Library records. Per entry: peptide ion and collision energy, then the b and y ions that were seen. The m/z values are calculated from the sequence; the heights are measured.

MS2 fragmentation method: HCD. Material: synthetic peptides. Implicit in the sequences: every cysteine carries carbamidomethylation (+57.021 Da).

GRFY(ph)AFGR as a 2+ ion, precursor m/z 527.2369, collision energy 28
175.119/51.0 <y1>
214.130/32.0 <b2>
232.140/30.0 <y2>
361.198/3.0 <b3>
379.209/20.0 <y3>
420.676/29.0 <y6^2>
450.246/23.0 <y4>
498.726/32.0 <y7^2>
604.228/4.0 <b4>
675.265/36.0 <b5>
693.276/37.0 <y5>
822.333/58.0 <b6>
840.344/100.0 <y6>
879.355/48.0 <b7>

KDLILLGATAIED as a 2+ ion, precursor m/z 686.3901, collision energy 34
134.045/47.5 <y1>
244.129/27.5 <b2>
263.087/42.5 <y2>
357.213/40.0 <b3>
376.171/17.5 <y3>
377.247/5.0 <b7^2>
412.766/5.0 <b8^2>
463.289/10.0 <b9^2>
470.297/50.0 <b4>
498.808/5.0 <b10^2>
583.381/62.5 <b5>
696.465/65.0 <b6>
753.487/27.5 <b7>
824.524/37.5 <b8>
925.572/35.0 <b9>
996.609/100.0 <b10>
1109.693/22.5 <b11>

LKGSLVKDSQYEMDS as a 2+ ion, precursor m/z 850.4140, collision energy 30
106.050/4.0 <y1>
221.077/48.0 <y2>
242.186/62.0 <b2>
299.208/8.0 <b3>
352.117/45.0 <y3>
386.240/16.0 <b4>
481.160/11.0 <y4>
499.324/22.0 <b5>
528.806/10.0 <b10^2>
598.392/70.0 <b6>
610.338/30.0 <b11^2>
644.223/10.0 <y5>
674.859/100.0 <b12^2>
726.487/16.0 <b7>
740.379/44.0 <b13^2>
793.872/21.0 <y14^2>
797.893/98.0 <b14^2>
928.546/14.0 <b9>
1056.605/44.0 <b10>
1102.436/37.0 <y9>
1201.504/20.0 <y10>
1219.668/41.0 <b11>
1314.588/6.0 <y11>
1348.711/53.0 <b12>
1401.620/5.0 <y12>
1458.642/53.0 <y13>
1479.751/7.0 <b13>

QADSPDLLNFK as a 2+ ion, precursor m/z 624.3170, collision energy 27
147.113/9.0 <y1>
200.103/20.0 <b2>
294.181/19.0 <y2>
315.130/6.0 <b3>
402.162/6.0 <b4>
408.224/30.0 <y3>
423.740/64.0 <y7^2>
467.256/13.0 <y8^2>
521.308/25.0 <y4>
634.392/24.0 <y5>
727.326/1.0 <b7>
749.419/17.0 <y6>
840.410/1.0 <b8>
846.472/100.0 <y7>
933.504/22.0 <y8>
1048.531/40.0 <y9>
1101.521/1.0 <b10>
1119.568/9.0 <y10>

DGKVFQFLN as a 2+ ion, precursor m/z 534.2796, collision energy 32
133.061/100.0 <y1>
173.056/3.0 <b2>
246.145/29.0 <y2>
301.151/16.0 <b3>
338.177/32.0 <b6^2>
393.213/5.0 <y3>
400.219/31.0 <b4>
547.287/38.0 <b5>
675.346/99.0 <b6>
822.414/100.0 <b7>
935.499/13.0 <b8>

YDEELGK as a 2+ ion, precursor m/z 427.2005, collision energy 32
147.113/44.0 <y1>
204.134/57.0 <y2>
279.098/19.0 <b2>
317.218/50.0 <y3>
408.140/3.0 <b3>
446.261/14.0 <y4>
575.304/43.0 <y5>
690.330/100.0 <y6>

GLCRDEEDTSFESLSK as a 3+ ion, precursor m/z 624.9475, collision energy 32
147.113/88.0 <y1>
171.113/27.0 <b2>
234.145/66.0 <y2>
347.229/21.0 <y3>
434.261/60.0 <y4>
488.195/5.0 <b8^2>
538.719/10.0 <b9^2>
563.304/67.0 <y5>
602.271/12.0 <b5>
710.372/100.0 <y6>
731.314/37.0 <b6>
797.404/81.0 <y7>
851.865/40.0 <y14^2>
860.357/41.0 <b7>
898.452/30.0 <y8>
975.384/70.0 <b8>
1013.479/20.0 <y9>
1076.431/21.0 <b9>

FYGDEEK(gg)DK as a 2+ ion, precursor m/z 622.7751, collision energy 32
147.113/4.0 <y1>
262.140/4.0 <y2>
311.139/8.0 <b2>
368.160/2.0 <b3>
439.199/2.0 <y6^2>
504.278/11.0 <y3>
549.241/6.0 <y8^2>
633.320/9.0 <y4>
762.363/13.0 <y5>
877.390/15.0 <y6>
934.411/100.0 <y7>
1097.475/20.0 <y8>

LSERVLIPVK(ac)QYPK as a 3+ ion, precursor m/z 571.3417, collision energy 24
244.166/4.0 <y2>
293.171/2.0 <b5^2>
349.713/11.0 <b6^2>
406.255/6.0 <b7^2>
407.229/2.0 <y3>
451.261/100.0 <y7^2>
454.782/6.0 <b8^2>
507.803/3.0 <y8^2>
535.287/3.0 <y4>
585.336/5.0 <b5>
698.420/39.0 <b6>
705.393/13.0 <y5>
756.451/3.0 <y12^2>
799.967/5.0 <y13^2>
804.461/6.0 <y6>
811.504/52.0 <b7>
901.514/60.0 <y7>
1014.598/2.0 <y8>